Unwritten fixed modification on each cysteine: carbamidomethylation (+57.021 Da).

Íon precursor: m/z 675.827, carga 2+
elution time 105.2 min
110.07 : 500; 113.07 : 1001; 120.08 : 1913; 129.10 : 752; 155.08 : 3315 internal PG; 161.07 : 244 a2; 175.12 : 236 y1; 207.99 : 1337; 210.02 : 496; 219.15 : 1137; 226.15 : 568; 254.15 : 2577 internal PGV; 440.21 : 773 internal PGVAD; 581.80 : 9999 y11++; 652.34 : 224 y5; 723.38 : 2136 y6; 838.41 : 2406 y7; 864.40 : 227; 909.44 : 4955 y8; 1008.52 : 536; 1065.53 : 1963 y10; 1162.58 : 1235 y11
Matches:
- GMPGVADAQYVSR - 0.99
PTMs: none; Calculated mass: 1349.6398 Da; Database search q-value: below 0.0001; Order taken from the database: G1-M2, G4-V5, Q9-S12

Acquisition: In terms of species, the sample is from Pseudomonas putida KT2440. Experimental condition: strain: PaW85 (KT2440 isogenic); material: whole cells; genotype: wild type; medium: M9 glucose + casamino acids; time: mid-log phase. The sample was digested using trypsin. The instrument in this experiment was LTQ Orbitrap XL.